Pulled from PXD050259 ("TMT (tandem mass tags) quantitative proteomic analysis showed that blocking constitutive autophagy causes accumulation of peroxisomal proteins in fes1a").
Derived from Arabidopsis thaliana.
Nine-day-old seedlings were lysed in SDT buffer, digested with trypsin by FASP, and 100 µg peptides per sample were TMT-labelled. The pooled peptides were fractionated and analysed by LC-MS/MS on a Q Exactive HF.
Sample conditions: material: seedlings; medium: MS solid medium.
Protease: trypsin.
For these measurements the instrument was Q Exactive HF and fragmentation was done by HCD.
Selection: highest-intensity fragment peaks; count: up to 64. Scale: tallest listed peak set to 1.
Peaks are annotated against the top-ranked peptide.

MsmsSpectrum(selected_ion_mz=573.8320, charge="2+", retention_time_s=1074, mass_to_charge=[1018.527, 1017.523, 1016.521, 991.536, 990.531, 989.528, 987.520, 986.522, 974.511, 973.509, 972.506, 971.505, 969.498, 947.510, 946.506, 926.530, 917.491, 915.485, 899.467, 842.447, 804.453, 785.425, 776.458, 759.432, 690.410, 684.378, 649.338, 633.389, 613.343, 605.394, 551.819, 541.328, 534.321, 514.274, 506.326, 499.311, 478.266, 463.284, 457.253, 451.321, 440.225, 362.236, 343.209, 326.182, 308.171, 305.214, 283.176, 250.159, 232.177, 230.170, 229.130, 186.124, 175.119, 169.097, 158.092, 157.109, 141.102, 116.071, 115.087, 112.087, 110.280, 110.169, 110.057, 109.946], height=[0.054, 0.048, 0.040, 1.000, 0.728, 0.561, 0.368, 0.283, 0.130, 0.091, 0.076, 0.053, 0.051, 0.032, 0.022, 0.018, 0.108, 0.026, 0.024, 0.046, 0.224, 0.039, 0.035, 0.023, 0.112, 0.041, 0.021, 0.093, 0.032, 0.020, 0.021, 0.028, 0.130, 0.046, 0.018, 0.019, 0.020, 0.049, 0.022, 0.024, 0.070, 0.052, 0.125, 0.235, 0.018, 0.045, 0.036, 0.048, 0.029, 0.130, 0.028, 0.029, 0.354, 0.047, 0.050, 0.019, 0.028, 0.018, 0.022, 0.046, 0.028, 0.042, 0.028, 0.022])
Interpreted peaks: 175.119 y1; 343.209 y3; 457.253 y4; 229.130 y4 2+; 514.274 y5; 613.343 y6; 684.378 y7; 785.425 y8; 362.236 b1; 463.284 b2; 534.321 b3; 633.389 b4; 690.410 b5; 804.453 b6; 157.109 y1-H2O; 158.092 y1-NH3; 326.182 y3-NH3; 440.225 y4-NH3; 506.326 a3; 605.394 a4; 776.458 a6; 112.087 Imm-R-NH3; 305.214 cleaved tag
Plausible peptides: {"(tmtpro)-GTAVGNPAR": "firm, 99%"}
Mods: a TMTpro tag on the N-terminus | Monoisotopic mass: 1145.6478 Da | Bonds covered: 7 of 8 | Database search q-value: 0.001 | Measured neutral mass: 1145.649 Da | Residues whose order the peaks leave open: P7-A8